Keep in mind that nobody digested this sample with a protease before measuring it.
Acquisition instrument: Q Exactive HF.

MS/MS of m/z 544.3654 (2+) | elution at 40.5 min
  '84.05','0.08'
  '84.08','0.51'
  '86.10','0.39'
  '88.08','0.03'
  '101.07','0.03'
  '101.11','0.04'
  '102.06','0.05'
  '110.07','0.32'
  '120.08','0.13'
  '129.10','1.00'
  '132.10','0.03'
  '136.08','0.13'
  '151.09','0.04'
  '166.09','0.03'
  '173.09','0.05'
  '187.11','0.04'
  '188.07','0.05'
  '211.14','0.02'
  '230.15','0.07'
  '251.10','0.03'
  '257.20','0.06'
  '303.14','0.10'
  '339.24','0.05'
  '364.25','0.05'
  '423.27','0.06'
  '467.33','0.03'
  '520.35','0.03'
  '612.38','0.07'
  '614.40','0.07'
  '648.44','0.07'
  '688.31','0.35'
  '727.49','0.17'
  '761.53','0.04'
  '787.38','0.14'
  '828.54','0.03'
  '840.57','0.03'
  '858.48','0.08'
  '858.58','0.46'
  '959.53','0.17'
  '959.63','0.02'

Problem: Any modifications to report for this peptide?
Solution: Modifications to report: none.

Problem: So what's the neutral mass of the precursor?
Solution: It is 1086.716 Da, since (m/z − 1.00728) × 2 gives that value.

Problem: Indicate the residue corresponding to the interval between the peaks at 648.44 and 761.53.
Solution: The interval measures 113.09 and matches leucine or isoleucine (L/I), residue mass 113.08.

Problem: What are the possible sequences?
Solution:
- KTPLKKFLL [very strong]

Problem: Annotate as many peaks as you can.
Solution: y1 (132.10), y4 (520.35), y5 (648.44), y6 (761.53), y7 (858.58), y8 (959.63), b2 (230.15), a1 (101.11), int(PLK) (339.24), int(PLKK) (467.33), int(PLKKF) (614.40), int(PLKKFL) (727.49), immonium K-NH3 (84.08), immonium L/I (86.10), immonium F (120.08)

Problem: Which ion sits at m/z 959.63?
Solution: m/z: 959.63 | Ion: y8 | Description: the last 8 residues (TPLKKFLL), charge 1+

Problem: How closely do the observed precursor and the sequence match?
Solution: Using the theoretical m/z of 544.3655, one obtains an error of -0.2 ppm.

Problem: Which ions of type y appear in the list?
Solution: y1, y4, y5, y6, y7 and y8.